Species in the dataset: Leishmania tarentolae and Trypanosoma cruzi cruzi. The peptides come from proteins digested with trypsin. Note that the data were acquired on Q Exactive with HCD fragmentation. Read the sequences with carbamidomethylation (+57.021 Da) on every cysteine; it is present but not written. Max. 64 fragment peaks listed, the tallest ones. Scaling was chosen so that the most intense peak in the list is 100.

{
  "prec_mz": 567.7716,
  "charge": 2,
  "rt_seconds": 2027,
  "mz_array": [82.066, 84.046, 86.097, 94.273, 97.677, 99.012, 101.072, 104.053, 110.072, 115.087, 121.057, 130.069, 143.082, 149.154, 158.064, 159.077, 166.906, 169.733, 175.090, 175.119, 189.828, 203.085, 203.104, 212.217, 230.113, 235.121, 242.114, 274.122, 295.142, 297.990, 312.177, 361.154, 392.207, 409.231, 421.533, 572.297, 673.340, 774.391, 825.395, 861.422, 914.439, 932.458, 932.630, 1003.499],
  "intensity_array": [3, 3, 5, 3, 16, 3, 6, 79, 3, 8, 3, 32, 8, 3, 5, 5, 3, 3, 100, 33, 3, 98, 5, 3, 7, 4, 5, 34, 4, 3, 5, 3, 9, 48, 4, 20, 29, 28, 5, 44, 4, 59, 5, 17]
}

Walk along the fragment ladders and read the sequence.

Neutral precursor mass: 1133.529 Da, from m/z 567.7716 at charge 2+.

In the y series, reading runs from the C-terminus and begins at water plus a proton (19.018):
y1 175.119: +156.101 = R
y2 312.177: +137.058 = H
y3 409.231: +97.054 = P
y4 572.297: +163.066 = Y
y5 673.340: +101.043 = T
y6 774.391: +101.051 = T
y7 861.422: +87.031 = S
y8 932.458: +71.036 = A
y9 1003.499: +71.041 = A
Delta (MH+ - last y): 131.04 = M

b series, read from the N-terminus, beginning at a proton (1.007):
b2 203.085: +202.078 = a mass that would fit A + M, or D + S, or T + T
b3 274.122: +71.037 = A
b4 361.154: +87.032 = S

matched_peptide = MAASTTYPHR; calculated_mass = 1133.529 Da.

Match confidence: 0.99
Identified fragments: 104.053 M immonium, 110.072 H immonium, 115.087 internal-AA-CO, 143.082 internal-AA, 159.077 internal-AS, 175.090 a2, 175.119 y1, 203.085 b2, 203.104 internal-TT, 230.113 internal-AAS, 235.121 internal-PH, 274.122 b3, 312.177 y2, 361.154 b4, 392.207 y3-NH3, 409.231 y3, 572.297 y4, 673.340 y5, 774.391 y6, 861.422 y7, 932.458 y8, 1003.499 y9